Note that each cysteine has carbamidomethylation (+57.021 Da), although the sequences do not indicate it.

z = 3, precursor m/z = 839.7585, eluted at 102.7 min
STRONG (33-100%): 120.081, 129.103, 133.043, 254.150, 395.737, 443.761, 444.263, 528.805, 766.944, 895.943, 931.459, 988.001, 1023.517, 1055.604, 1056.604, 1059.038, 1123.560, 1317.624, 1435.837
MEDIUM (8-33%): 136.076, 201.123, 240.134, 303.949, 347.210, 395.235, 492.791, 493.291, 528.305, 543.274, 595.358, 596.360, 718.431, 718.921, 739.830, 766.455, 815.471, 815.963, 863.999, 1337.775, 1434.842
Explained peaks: 129.103 [y1-H2O], 254.150 [b3-H2O], 444.263 [internal MAIK], 543.274 [b6], 895.943 [y16²⁺], 931.459 [y17²⁺], 988.001 [y18²⁺], 1023.517 [y19²⁺], 1059.038 [y20²⁺], 1123.560 [y21²⁺]
Ranked matches:
#1 ASLEAAIADAEQRGEMAIKDAQTK, 90%
Mods: none | Elemental formula: C104H177N31O39S | Error: -0.2 ppm | Matched intensity: 36% | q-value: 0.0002 | Protein: Keratin, type II cytoskeletal 8 (Krt8, P11679) | Residues: 335-358 | Organism: Mus musculus

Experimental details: Biological source: Mus musculus. Proteins were cut into peptides with trypsin. The spectra come from Q Exactive HF-X, and fragmentation was by HCD.